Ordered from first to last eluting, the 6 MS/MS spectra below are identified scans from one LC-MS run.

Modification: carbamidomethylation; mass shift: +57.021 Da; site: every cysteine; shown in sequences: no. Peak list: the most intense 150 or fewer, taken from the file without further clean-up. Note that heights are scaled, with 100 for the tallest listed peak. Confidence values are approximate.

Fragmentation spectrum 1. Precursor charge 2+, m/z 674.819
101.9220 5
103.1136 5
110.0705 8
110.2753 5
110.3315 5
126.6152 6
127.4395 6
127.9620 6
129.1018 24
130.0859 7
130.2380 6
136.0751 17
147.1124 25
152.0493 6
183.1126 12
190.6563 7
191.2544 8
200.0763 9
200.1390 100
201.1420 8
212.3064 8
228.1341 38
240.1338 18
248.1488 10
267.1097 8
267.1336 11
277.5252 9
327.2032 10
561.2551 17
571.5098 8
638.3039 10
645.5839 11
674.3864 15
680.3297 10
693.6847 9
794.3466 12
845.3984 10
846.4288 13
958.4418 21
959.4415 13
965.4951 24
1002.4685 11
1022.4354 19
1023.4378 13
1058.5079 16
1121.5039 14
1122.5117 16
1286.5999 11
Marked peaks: 110.07 = imm H | 129.10 = y1-H2O | 130.09 = y1-NH3 | 136.08 = imm Y | 147.11 = y1 | 200.14 = a2 | 201.14 = a2 M+1 | 228.13 = b2 | 267.11 = int. HE | 327.20 = b3 | 561.26 = y9 2+ | 794.35 = y6 | 958.44 = y8-CH4SO | 959.44 = y8-CH4SO M+1 | 1022.44 = y8 | 1023.44 = y8 M+1 | 1121.50 = y9 | 1122.51 = y9 M+1
Best hit: NIVNNM(+15.99)HEAYK (prob. 90%)

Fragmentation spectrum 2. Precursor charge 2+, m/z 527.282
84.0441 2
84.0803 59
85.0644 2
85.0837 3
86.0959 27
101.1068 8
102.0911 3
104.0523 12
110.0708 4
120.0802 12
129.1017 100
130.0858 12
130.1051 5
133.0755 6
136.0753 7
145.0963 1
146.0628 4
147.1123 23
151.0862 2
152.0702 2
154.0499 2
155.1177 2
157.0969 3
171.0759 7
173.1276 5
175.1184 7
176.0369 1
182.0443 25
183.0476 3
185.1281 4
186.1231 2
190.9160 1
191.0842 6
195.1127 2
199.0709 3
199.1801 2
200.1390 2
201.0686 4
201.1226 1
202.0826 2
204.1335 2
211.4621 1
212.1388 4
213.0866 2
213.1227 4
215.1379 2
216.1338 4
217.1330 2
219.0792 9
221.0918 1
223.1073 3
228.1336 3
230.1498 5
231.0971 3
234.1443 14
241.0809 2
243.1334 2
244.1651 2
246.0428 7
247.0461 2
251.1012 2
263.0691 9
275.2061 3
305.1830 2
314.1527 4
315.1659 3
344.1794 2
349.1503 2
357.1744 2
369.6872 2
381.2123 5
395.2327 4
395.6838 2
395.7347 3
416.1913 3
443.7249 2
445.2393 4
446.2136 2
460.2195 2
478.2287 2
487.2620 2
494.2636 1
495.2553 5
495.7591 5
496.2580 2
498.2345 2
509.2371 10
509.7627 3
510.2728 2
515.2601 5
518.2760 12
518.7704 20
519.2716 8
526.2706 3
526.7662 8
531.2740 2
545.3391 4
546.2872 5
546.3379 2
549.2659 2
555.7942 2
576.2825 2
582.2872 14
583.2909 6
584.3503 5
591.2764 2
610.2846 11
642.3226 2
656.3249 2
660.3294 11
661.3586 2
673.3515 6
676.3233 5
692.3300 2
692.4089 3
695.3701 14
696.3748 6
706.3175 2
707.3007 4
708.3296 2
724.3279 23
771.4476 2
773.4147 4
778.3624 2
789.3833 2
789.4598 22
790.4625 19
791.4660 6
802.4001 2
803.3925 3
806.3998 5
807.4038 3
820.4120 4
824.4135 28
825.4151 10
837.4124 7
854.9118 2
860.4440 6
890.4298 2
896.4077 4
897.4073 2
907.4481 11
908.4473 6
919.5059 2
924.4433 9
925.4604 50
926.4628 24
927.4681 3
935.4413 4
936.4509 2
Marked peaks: 84.04 = imm E-H2O | 84.08 = imm K-NH3 | 85.08 = imm K-NH3 M+1 | 86.10 = imm L/I | 101.11 = a1 | 120.08 = imm F | 129.10 = y1-H2O | 130.09 = y1-NH3 | 130.11 = y1-H2O M+1 | 147.11 = y1 | 212.14 = b2-H2O | 213.12 = b2-NH3 | 216.13 = y2-H2O | 230.15 = b2 | 234.14 = y2 | 315.17 = int. LSN | 344.18 = int. TEL | 349.15 = int. SNF | 381.21 = y3 | 478.23 = y4-NH3 | 495.26 = y4 | 496.26 = y4 M+1 | 518.28 = precursor-H2O 2+ | 518.77 = precursor-NH3 2+ | 519.27 = precursor-NH3 2+ M+1 | 582.29 = y5 | 583.29 = y5 M+1 | 656.32 = b6-NH3 | 673.35 = b6 | 695.37 = y6 | 696.37 = y6 M+1 | 802.40 = b7-H2O | 803.39 = b7-NH3 | 806.40 = y7-H2O | 807.40 = y7-H2O M+1 | 820.41 = b7 | 824.41 = y7 | 825.42 = y7 M+1 | 890.43 = b8-NH3 | 907.45 = b8 | 908.45 = b8 M+1 | 925.46 = y8 | 926.46 = y8 M+1 | 927.47 = y8 M+2
Best hit: KTELSNFSK (prob. 99%)
Probable second peptide in the scan: MSINTGGM(+15.99)TK, 2+, precursor 528.25. Ions: 219.08 = b2 | 509.24 = y5 | 610.28 = y6 | 724.33 = y7 | 837.41 = y8 | 924.44 = y9

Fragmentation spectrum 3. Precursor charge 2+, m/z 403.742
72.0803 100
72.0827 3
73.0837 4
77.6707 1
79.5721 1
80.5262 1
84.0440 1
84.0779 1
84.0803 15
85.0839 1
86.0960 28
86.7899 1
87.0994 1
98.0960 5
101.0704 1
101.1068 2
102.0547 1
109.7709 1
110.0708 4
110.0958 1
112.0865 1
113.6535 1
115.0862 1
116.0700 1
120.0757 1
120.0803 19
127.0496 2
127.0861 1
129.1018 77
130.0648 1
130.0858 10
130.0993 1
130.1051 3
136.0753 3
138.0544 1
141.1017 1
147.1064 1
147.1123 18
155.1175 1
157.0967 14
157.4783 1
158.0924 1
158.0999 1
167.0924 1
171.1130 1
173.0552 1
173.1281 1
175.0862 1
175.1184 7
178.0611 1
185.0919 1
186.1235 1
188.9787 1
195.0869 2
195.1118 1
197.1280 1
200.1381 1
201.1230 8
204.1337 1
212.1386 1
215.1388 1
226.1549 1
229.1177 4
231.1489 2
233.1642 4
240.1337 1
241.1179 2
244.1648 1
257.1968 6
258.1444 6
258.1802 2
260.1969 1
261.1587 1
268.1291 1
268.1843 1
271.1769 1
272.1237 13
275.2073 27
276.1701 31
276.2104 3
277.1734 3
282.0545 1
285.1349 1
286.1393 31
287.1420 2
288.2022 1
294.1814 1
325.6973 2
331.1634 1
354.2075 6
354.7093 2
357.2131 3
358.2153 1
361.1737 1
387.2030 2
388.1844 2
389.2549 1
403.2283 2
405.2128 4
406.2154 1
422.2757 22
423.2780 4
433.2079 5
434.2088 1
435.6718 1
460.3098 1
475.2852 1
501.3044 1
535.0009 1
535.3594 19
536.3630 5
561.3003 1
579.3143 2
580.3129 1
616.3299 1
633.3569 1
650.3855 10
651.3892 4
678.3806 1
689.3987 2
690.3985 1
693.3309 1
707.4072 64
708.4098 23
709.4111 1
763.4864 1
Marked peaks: 72.08 = imm V | 73.08 = imm V M+1 | 84.08 = imm K-NH3 | 85.08 = imm K-NH3 M+1 | 86.10 = imm L/I | 87.10 = imm L/I M+1 | 101.11 = imm K | 120.08 = imm F | 129.10 = a2 | 130.09 = y1-NH3 | 147.11 = y1 | 157.10 = b2 | 158.10 = b2 M+1 | 173.06 = int. GD | 201.12 = int. DI-CO | 229.12 = int. DI | 233.16 = int. IF-CO | 257.20 = y2-H2O | 258.18 = y2-NH3 | 261.16 = int. IF | 268.18 = y4 2+ | 272.12 = b3 | 275.21 = y2 | 276.17 = int. FK | 276.21 = y2 M+1 | 277.17 = int. FK M+1 | 286.14 = int. GDI | 287.14 = int. GDI M+1 | 325.70 = y5 2+ | 354.21 = y6 2+ | 354.71 = y6 2+ M+1 | 389.25 = int. IFK | 422.28 = y3 | 423.28 = y3 M+1 | 433.21 = int. GDIF | 434.21 = int. GDIF M+1 | 535.36 = y4 | 536.36 = y4 M+1 | 633.36 = y5-NH3 | 650.39 = y5 | 651.39 = y5 M+1 | 689.40 = y6-H2O | 690.40 = y6-H2O M+1 | 707.41 = y6 | 708.41 = y6 M+1 | 709.41 = y6 M+2
Best hit: VGDIFKK (prob. 99%)

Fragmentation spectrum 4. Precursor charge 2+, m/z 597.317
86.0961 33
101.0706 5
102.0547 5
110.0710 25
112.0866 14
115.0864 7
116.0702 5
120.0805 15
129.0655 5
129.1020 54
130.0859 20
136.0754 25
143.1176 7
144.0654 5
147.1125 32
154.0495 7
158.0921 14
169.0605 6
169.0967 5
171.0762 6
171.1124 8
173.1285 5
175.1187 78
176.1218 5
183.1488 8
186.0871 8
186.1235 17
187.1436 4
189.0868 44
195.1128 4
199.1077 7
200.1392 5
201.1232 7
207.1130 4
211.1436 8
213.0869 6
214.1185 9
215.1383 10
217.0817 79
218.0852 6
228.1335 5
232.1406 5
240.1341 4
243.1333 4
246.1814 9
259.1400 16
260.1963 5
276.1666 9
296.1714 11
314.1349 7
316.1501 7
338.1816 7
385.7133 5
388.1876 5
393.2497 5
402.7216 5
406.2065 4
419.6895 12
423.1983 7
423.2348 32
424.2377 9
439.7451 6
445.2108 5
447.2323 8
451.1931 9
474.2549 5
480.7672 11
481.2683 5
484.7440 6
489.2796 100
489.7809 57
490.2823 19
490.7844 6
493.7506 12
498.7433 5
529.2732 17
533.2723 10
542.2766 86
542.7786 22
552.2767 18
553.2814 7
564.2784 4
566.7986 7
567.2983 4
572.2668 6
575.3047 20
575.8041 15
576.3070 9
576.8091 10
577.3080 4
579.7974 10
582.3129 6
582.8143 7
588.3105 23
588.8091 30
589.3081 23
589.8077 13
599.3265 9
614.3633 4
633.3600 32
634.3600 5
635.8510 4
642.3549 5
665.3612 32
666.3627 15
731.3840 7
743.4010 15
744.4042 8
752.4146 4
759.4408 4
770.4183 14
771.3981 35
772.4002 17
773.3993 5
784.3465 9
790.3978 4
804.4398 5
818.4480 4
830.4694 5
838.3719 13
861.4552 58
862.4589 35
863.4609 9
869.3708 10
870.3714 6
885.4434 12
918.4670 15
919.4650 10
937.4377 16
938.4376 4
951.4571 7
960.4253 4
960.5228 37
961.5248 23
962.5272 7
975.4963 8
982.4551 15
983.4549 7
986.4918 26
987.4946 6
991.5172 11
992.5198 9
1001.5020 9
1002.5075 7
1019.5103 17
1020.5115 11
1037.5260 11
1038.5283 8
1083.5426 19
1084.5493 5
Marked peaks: 86.10 = imm L/I | 102.05 = imm E | 112.09 = imm R-NH3 | 120.08 = imm F | 158.09 = y1-NH3 | 175.12 = y1 | 176.12 = y1 M+1 | 189.09 = a2 | 215.14 = int. IE-CO | 217.08 = b2 | 218.09 = b2 M+1 | 243.13 = int. IE | 259.14 = y2-NH3 | 276.17 = y2 | 316.15 = b3 | 402.72 = y6-NH3 2+ | 406.21 = y3-NH3 | 423.23 = y3 | 424.24 = y3 M+1 | 439.75 = y7 2+ | 480.77 = y8-NH3 2+ | 481.27 = y8-NH3 2+ M+1 | 489.28 = y8 2+ | 489.78 = y8 2+ M+1 | 490.28 = y8 2+ M+2 | 490.78 = y8 2+ M+3 | 529.27 = b5 | 552.28 = y4 | 553.28 = y4 M+1 | 588.31 = precursor-H2O 2+ | 588.81 = precursor-NH3 2+ | 589.31 = precursor-NH3 2+ M+1 | 589.81 = precursor-NH3 2+ M+2 | 614.36 = a6 | 642.35 = b6 | 665.36 = y5 | 666.36 = y5 M+1 | 743.40 = a7 | 744.40 = a7 M+1 | 771.40 = b7 | 772.40 = b7 M+1 | 773.40 = b7 M+2 | 804.44 = y6-NH3 | 861.46 = y7-NH3 | 862.46 = y7-NH3 M+1 | 863.46 = y7-NH3 M+2 | 918.47 = b8 | 919.47 = b8 M+1 | 960.52 = y8-NH3 | 961.52 = y8-NH3 M+1 | 962.53 = y8-NH3 M+2 | 991.52 = a9 | 992.52 = a9 M+1 | 1001.50 = b9-H2O | 1002.51 = b9-H2O M+1 | 1019.51 = b9 | 1020.51 = b9 M+1
Best hit: SEVGRIEFTR (prob. 99%)

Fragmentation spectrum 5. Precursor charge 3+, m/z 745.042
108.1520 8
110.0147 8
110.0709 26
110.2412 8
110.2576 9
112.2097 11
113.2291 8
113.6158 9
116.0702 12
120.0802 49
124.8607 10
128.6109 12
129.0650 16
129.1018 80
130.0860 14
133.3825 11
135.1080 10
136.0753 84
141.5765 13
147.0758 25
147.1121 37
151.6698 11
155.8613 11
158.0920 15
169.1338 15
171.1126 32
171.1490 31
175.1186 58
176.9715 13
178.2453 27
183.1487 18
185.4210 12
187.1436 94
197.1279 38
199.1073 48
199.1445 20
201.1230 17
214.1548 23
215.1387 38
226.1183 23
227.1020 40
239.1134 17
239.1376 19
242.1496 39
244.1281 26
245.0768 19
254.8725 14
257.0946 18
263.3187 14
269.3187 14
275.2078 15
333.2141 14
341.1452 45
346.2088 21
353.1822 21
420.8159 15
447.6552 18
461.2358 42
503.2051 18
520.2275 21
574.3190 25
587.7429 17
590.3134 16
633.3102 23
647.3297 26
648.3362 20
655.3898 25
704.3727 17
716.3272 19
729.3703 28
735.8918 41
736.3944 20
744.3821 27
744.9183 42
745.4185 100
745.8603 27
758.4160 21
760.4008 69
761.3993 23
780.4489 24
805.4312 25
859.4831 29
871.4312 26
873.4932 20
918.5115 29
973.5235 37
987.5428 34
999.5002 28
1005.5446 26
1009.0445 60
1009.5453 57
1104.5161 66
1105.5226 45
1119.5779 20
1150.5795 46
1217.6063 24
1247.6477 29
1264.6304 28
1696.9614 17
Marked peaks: 129.07 = y1-H2O | 136.08 = imm Y | 147.08 = y1 | 171.11 = b2 | 346.21 = y3 | 461.24 = y4 | 574.32 = y5 | 760.40 = y6 | 761.40 = y6 M+1 | 871.43 = y7-NH3 | 1104.52 = b10 | 1105.52 = b10 M+1 | 1217.61 = b11
Best hit: LGYDKPSVDEIQQWIDKAQ (prob. 90%)

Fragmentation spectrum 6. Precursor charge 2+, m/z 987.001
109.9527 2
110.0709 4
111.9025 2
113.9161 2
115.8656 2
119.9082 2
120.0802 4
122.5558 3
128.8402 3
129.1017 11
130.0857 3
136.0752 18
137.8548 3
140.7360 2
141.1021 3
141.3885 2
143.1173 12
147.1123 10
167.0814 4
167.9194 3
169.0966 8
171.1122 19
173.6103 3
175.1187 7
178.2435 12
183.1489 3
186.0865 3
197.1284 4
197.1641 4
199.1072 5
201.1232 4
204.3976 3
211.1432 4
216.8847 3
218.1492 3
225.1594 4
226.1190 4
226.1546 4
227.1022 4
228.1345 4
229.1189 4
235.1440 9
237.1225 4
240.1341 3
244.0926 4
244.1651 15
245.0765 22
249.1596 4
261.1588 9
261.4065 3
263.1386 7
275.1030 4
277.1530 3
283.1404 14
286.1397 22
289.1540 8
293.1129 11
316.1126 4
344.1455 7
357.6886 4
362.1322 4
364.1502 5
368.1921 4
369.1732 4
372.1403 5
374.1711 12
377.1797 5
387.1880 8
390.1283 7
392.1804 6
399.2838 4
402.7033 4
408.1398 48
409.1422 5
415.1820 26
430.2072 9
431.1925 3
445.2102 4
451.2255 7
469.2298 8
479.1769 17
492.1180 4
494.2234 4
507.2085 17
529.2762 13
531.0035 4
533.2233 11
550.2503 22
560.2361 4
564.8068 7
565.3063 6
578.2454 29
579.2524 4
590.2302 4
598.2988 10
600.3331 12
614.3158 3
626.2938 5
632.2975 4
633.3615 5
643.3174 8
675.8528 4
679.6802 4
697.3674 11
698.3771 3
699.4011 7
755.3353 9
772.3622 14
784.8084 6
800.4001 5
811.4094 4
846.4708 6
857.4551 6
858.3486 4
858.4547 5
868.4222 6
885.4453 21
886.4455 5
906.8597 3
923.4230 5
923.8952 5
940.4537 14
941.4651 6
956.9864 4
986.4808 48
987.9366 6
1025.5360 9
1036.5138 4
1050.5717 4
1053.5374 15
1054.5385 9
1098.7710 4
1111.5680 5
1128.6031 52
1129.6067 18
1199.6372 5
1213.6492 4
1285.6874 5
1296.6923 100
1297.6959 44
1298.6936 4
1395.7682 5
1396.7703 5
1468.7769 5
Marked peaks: 120.08 = imm F | 129.10 = y1-H2O | 130.09 = y1-NH3 | 136.08 = imm Y | 143.12 = a2 | 147.11 = y1 | 171.11 = b2 | 226.12 = int. APG | 226.15 = y2-H2O | 244.17 = y2 | 283.14 = int. PGQ | 286.14 = b3 | 344.15 = int. VDE | 374.17 = int. EYV-H2O | 387.19 = a4 | 390.13 = int. DEY-H2O | 392.18 = int. EYV | 408.14 = int. DEY | 409.14 = int. DEY M+1 | 415.18 = b4 | 430.21 = int. PGQF | 507.21 = int. VDEY | 529.28 = int. PGQFV | 550.25 = a5 | 560.24 = b5-H2O | 564.81 = y10 2+ | 565.31 = y10 2+ M+1 | 578.25 = b5 | 579.25 = b5 M+1 | 598.30 = int. PAPGQF | 600.33 = y5 | 643.32 = int. PGQFVN | 699.40 = y6 | 846.47 = y7 | 1111.57 = y10-NH3 | 1128.60 = y10 | 1129.61 = y10 M+1 | 1199.64 = y11 | 1296.69 = y12 | 1297.70 = y12 M+1 | 1298.69 = y12 M+2 | 1395.77 = y13 | 1396.77 = y13 M+1
Best hit: AVDEYVPAPGQFVNELPK (prob. 99%)

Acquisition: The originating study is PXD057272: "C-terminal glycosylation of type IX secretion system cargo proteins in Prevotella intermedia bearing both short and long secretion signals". Sample species: Prevotella intermedia ATCC 25611 = DSM 20706. Conditions of this sample: strain: ATCC 25611; medium: brain-heart infusion and tryptic soy broth with hemin, vitamin K and cysteine; time: 24 h growth. Protease used: trypsin. Acquisition was done on Orbitrap Fusion Lumos.